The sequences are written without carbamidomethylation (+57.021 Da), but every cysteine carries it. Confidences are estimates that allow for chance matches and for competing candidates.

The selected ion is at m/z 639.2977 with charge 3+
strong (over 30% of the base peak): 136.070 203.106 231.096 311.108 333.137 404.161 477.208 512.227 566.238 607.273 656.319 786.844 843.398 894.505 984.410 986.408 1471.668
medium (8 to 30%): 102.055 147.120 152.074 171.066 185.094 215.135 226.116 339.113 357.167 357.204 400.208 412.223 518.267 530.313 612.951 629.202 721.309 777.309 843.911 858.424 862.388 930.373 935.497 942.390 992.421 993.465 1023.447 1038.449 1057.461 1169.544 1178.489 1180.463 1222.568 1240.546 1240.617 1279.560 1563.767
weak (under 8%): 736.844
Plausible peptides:
1) TEITCAACDGHLGHVFK (almost certain)
Modifications: only the fixed ones
Elemental formula: C81H126N24O26S2
Error: -0.2 ppm
Explained intensity: 37%
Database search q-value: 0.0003
Order not shown by the fragments: T1-E2, C8-D9, G10-G13, H14-K17
What each peak is:
102.06  imm(E)
203.11  a2
231.10  b2
404.16  internal-TCAA
530.31  y4
656.32  y12 2+
786.84  y14 2+
843.40  y15 2+
843.91  y15 2+ M+1
894.51  y8
1169.54  y10
1222.57  y11-H2O
1240.62  y11
1471.67  y13

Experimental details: Species sampled: Arabidopsis thaliana. Enzymatic digestion was performed using trypsin. These spectra were measured on TripleTOF 5600.